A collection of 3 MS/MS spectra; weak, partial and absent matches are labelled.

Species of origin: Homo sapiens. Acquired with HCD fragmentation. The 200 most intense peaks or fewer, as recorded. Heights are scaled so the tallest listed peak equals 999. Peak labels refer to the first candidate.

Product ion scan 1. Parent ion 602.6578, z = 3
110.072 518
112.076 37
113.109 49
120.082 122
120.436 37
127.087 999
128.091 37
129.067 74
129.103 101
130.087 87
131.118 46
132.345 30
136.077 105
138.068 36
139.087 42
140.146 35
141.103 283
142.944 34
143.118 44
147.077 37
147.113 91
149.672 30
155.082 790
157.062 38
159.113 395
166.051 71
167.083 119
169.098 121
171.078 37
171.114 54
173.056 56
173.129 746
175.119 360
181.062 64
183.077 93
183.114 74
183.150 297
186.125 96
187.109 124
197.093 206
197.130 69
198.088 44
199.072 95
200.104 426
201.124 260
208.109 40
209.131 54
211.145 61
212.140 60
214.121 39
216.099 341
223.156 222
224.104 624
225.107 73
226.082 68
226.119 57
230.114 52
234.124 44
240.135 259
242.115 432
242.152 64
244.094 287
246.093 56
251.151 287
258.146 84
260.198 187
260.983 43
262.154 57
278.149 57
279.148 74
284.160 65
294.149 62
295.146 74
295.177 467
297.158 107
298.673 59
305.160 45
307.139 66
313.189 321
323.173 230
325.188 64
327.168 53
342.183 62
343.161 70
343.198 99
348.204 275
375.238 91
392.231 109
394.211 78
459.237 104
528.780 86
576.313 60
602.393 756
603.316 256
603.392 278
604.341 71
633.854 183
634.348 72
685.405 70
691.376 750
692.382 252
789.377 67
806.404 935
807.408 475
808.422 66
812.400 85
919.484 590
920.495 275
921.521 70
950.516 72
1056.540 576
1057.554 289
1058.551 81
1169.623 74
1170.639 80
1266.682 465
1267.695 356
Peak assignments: 127.087 -> a2; 806.404 -> y7; 155.082 -> b2; 691.376 -> y6; 173.129 -> internal-LS-CO; 224.104 -> b3-H2O; 919.484 -> y8; 1056.540 -> y9; 110.072 -> imm. H; 807.408 -> y7 isotope; 1266.682 -> y11; 242.115 -> b3; 200.104 -> internal-AQ; 159.113 -> internal-SV-CO; 175.119 -> y1; 1267.695 -> y11 isotope; 183.150 -> internal-PI-CO; 251.151 -> internal-IH; 920.495 -> y8 isotope; 348.204 -> internal-PIH; 201.124 -> internal-LS; 240.135 -> internal-SVA-H2O; 692.382 -> y6 isotope; 323.173 -> b4-H2O; 223.156 -> internal-IH-CO; 633.854 -> y11++; 187.109 -> internal-SV; 169.098 -> internal-SV-H2O; 297.158 -> internal-AQP; 343.198 -> internal-TQL; 375.238 -> y3; 528.780 -> y9++; 258.146 -> internal-SVA; 394.211 -> b5-H2O; 183.114 -> internal-LS-H2O; 1169.623 -> y10; 225.107 -> b3-H2O isotope; 604.341 -> y5; 789.377 -> y7-NH3; 284.160 -> internal-PSV; 325.188 -> internal-TQL-H2O; 242.152 -> internal-QL; 211.145 -> internal-PI; 576.313 -> y10-H2O++; 262.154 -> y2; 226.119 -> internal-QP; 171.114 -> internal-VA; 230.114 -> internal-TQ; 143.118 -> internal-VA-CO; 214.121 -> a3; 128.091 -> a2 isotope
Peptide: GPSVAQPIHLDSTQLSR (99%)
Elemental formula: C77H128N24O26

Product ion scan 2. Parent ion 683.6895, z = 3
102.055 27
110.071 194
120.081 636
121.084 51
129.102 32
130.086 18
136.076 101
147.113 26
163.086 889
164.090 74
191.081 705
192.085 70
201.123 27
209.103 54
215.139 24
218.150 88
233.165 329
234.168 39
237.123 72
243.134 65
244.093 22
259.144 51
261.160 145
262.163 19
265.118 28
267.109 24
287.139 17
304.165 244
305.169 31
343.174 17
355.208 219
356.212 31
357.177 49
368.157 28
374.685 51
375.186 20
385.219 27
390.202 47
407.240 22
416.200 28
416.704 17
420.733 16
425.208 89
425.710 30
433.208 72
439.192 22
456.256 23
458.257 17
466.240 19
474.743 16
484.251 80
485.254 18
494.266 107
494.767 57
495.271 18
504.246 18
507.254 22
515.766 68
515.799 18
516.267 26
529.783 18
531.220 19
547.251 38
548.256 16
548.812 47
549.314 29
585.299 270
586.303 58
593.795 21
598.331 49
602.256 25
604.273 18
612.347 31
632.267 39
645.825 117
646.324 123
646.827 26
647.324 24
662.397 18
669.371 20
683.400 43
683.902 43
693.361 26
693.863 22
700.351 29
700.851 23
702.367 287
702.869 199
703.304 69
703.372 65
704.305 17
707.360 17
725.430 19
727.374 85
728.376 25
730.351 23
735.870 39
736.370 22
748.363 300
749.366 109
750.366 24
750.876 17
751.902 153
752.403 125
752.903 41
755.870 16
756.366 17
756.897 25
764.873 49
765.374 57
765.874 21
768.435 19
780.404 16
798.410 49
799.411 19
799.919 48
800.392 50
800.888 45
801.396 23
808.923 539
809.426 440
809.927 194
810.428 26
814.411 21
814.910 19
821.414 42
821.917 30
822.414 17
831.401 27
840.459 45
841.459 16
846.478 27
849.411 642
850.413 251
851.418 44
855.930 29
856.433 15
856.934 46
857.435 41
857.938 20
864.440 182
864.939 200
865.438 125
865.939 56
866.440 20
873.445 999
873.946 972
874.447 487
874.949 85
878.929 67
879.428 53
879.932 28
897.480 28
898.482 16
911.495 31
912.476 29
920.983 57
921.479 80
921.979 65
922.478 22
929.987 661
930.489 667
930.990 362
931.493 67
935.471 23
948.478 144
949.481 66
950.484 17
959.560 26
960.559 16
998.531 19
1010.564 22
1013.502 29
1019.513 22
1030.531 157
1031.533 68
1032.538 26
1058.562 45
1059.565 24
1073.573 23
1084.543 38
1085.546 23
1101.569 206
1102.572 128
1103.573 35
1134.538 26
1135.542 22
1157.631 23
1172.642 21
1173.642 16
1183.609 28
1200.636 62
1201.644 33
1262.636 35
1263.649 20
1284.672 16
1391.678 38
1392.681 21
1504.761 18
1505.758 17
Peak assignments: 873.445 -> y15++; 873.946 -> y15++ isotope; 163.086 -> a1; 191.081 -> b1; 930.489 -> y16++ isotope; 929.987 -> y16++; 849.411 -> y7; 120.081 -> imm. F; 808.923 -> y14++; 874.447 -> y15++ 2nd isotope; 809.426 -> y14++ isotope; 930.990 -> y16++ 2nd isotope; 748.363 -> y6; 702.367 -> y12++; 585.299 -> y5; 850.413 -> y7 isotope; 304.165 -> b2; 355.208 -> y3; 1101.569 -> b9; 864.939 -> y15-H2O++ isotope; 702.869 -> y12++ isotope; 809.927 -> y14++ 2nd isotope; 110.071 -> imm. H; 864.440 -> y15-H2O++; 1030.531 -> b8; 751.902 -> y13++; 948.478 -> y8; 1102.572 -> b9 isotope; 865.438 -> y15-H2O++ 2nd isotope; 752.403 -> y13++ isotope; 646.324 -> b5; 645.825 -> y11++; 749.366 -> y6 isotope; 136.076 -> imm. Y; 425.208 -> y7++; 218.150 -> y2; 874.949 -> y15++ 3rd isotope; 921.479 -> y16-NH3++; 484.251 -> y4; 164.090 -> a1 isotope; 237.123 -> internal-TY-CO; 433.208 -> b3; 192.085 -> b1 isotope; 515.766 -> b8++; 1031.533 -> b8 isotope; 931.493 -> y16++ 3rd isotope; 949.481 -> y8 isotope; 243.134 -> internal-LE; 921.979 -> y16-NH3++ isotope; 703.372 -> y12++ 2nd isotope; 1200.636 -> b10; 586.303 -> y5 isotope; 920.983 -> y16-H2O++; 865.939 -> y15-H2O++ 3rd isotope; 209.103 -> internal-HA; 121.084 -> imm. F isotope; 374.685 -> y6++; 357.177 -> internal-LEN; 799.919 -> y14-H2O++; 851.418 -> y7 2nd isotope; 752.903 -> y13++ 2nd isotope; 547.251 -> b4; 1084.543 -> b9-NH3; 1103.573 -> b9 2nd isotope; 1201.644 -> b10 isotope; 129.102 -> y1-H2O; 305.169 -> b2 isotope; 356.212 -> y3 isotope; 425.710 -> y7++ isotope; 1013.502 -> b8-NH3; 1183.609 -> b10-NH3; 265.118 -> internal-TY; 368.157 -> internal-TEH; 416.200 -> y7-H2O++; 831.401 -> y7-H2O; 201.123 -> y2-NH3; 102.055 -> imm. E; 385.219 -> internal-IRD; 1134.538 -> y10; 693.361 -> y12-H2O++; 516.267 -> b8++ isotope; 810.428 -> y14++ 3rd isotope; 147.113 -> y1; 1032.538 -> b8 2nd isotope; 750.366 -> y6 2nd isotope; 215.139 -> internal-LE-CO; 267.109 -> internal-EH; 647.324 -> b5 isotope; 1073.573 -> a9; 1085.546 -> b9-NH3 isotope; 456.256 -> internal-IRDA; 730.351 -> y6-H2O; 1135.542 -> y10 isotope; 1019.513 -> y9; 439.192 -> internal-TEHA; 693.863 -> y12-H2O++ isotope; 244.093 -> internal-EN; 922.478 -> y16-NH3++ 2nd isotope; 507.254 -> b8-NH3++; 1172.642 -> a10; 375.186 -> y6++ isotope; 531.220 -> internal-YTEH; 466.240 -> y4-H2O; 485.254 -> y4 isotope; 130.086 -> y1-NH3; 458.257 -> b7++; 950.484 -> y8 2nd isotope; 343.174 -> internal-RDA; 416.704 -> y7-H2O++ isotope; 1173.642 -> a10 isotope; 474.743 -> y8++; 548.256 -> b4 isotope
Peptide: [+43.0058]-FLENVIRDAVTYTEHAK (99%)
Elemental formula: C91H141N25O29

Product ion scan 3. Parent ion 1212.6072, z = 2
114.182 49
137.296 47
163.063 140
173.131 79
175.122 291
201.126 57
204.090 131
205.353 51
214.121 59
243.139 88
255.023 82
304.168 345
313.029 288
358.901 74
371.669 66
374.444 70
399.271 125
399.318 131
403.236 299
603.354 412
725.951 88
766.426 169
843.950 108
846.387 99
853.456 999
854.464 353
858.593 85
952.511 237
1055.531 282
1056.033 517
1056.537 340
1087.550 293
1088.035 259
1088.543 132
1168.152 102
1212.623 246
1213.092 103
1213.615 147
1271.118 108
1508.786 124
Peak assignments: 853.456 -> y7; 603.354 -> y5; 854.464 -> y7 isotope; 304.168 -> y2; 403.236 -> y3; 175.122 -> y1; 952.511 -> y8; 766.426 -> y6; 846.387 -> b8; 173.131 -> a2; 201.126 -> b2
Peptide: TVSAWDADAQKNALVSYSLVER selected as M+1 (65%); else TVSAWDADAQKN[+0.9840]ALVSYSLVER (10%); else TVSAWDADAQ[+0.9840]KNALVSYSLVER (10%)